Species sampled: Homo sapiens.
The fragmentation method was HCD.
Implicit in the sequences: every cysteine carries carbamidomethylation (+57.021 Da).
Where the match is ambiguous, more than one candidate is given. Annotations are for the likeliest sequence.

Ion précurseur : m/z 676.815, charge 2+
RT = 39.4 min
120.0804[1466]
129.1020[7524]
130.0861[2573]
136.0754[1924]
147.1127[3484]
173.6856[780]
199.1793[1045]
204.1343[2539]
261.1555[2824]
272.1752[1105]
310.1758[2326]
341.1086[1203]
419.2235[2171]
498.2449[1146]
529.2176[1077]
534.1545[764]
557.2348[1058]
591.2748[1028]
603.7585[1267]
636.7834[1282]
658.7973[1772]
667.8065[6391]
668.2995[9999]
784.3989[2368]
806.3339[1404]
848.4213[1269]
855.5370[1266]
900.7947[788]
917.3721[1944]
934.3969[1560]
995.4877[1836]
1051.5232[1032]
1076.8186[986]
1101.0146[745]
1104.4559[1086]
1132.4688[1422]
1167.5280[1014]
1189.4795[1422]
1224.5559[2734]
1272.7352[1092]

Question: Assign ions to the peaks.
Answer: {"y(1)": 147.1127, "y(2)": 204.1343, "y(3)": 261.1555, "y(5)": 419.2235, "y(7)": 591.2748, "y(9)": 848.4213, "y(10)": 995.4877, "y(10)(2+)": 498.2449, "y(12)": 1167.5280, "y(13)": 1224.5559, "b(9)": 934.3969, "b(13)(2+)": 603.7585, "y(1)-18": 129.1020, "y(1)-17": 130.0861, "b(4)-17": 341.1086, "b(9)-17": 917.3721, "b(12)-17": 1132.4688, "b(13)-17": 1189.4795, "parent-18(2+)": 667.8065, "parent-17(2+)": 668.2995, "imm F": 120.0804}

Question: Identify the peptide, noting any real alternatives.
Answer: QGGDFTRGDGTGGK - almost certain

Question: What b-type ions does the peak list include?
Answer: b9 and b13.

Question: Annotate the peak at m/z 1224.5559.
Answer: The ion y(13) accounts for m/z 1224.5559: the last 13 residues (GGDFTRGDGTGGK), charge 1+.

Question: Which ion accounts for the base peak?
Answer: The ion at m/z 668.2995 is parent-17(2+), corresponding to the whole peptide after loss of ammonia.